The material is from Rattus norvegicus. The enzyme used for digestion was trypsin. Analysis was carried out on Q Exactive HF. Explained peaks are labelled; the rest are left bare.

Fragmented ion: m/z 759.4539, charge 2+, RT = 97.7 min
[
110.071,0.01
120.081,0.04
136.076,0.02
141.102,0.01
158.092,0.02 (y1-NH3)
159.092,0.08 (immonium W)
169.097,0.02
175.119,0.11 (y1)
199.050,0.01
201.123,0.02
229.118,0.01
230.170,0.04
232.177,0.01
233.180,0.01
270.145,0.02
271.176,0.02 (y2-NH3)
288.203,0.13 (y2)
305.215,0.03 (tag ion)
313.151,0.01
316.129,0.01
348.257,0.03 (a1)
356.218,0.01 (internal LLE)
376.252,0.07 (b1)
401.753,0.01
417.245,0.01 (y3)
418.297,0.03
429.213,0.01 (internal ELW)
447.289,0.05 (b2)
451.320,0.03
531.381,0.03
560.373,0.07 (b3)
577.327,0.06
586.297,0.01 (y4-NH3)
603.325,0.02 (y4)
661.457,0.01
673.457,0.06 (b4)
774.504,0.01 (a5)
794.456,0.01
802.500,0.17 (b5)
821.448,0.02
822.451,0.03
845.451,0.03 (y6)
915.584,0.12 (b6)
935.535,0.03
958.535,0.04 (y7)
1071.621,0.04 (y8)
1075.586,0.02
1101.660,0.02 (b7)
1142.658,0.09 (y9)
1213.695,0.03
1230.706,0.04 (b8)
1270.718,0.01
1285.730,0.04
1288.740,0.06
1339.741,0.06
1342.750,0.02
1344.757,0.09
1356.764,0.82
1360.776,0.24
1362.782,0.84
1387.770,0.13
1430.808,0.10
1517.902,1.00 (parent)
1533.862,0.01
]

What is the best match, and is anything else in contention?
(tmtpro)-AALLELWELR (prob. 0.99)

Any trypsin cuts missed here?
None were missed.